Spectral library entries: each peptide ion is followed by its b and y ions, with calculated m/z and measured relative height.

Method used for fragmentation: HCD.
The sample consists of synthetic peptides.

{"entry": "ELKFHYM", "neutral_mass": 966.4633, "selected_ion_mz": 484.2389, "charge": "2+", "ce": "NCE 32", "ms2": [[150.058, 743, "y1"], [243.134, 70, "b2"], [313.122, 999, "y2"], [328.182, 70, "b5++"], [363.176, 186, "y5++"], [371.229, 163, "b3"], [409.713, 859, "b6++"], [419.718, 209, "y6++"], [450.181, 697, "y3"], [518.297, 186, "b4"], [597.249, 581, "y4"], [655.356, 558, "b5"], [725.344, 813, "y5"], [818.420, 302, "b6"], [838.428, 70, "y6"]]}

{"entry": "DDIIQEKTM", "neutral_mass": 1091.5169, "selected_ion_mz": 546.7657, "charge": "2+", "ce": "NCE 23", "ms2": [[150.058, 320, "y1"], [231.061, 220, "b2"], [251.106, 300, "y2"], [344.145, 999, "b3"], [375.197, 120, "y6++"], [379.201, 150, "y3"], [421.716, 30, "b7++"], [431.739, 190, "y7++"], [457.229, 340, "b4"], [472.240, 80, "b8++"], [508.244, 310, "y4"], [585.288, 80, "b5"], [636.302, 819, "y5"], [714.330, 150, "b6"], [749.386, 789, "y6"], [842.425, 70, "b7"], [862.470, 110, "y7"], [943.473, 220, "b8"]]}

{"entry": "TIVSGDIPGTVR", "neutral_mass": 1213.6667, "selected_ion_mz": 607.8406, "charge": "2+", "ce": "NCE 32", "ms2": [[175.119, 60, "y1"], [215.139, 749, "b2"], [274.187, 10, "y2"], [314.207, 90, "b3"], [401.239, 20, "b4"], [432.257, 30, "y4"], [529.309, 589, "y5"], [573.288, 20, "b6"], [642.393, 490, "y6"], [757.420, 90, "y7"], [814.442, 340, "y8"], [901.474, 999, "y9"], [1000.542, 929, "y10"]]}

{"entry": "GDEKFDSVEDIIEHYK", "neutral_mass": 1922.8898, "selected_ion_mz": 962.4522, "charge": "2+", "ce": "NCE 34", "ms2": [[147.113, 250, "y1"], [173.056, 190, "b2"], [302.098, 130, "b3"], [310.176, 529, "y2"], [447.235, 999, "y3"], [576.278, 569, "y4"], [577.262, 679, "b5"], [689.362, 360, "y5"], [692.289, 300, "b6"], [779.321, 80, "b7"], [802.446, 230, "y6"], [811.907, 180, "y13++"], [876.428, 80, "y14++"], [878.389, 90, "b8"], [917.473, 210, "y7"], [1046.515, 370, "y8"], [1122.459, 180, "b10"], [1145.584, 230, "y9"], [1232.616, 490, "y10"], [1235.543, 100, "b11"], [1347.643, 529, "y11"], [1348.627, 529, "b12"], [1477.669, 160, "b13"], [1494.711, 480, "y12"]]}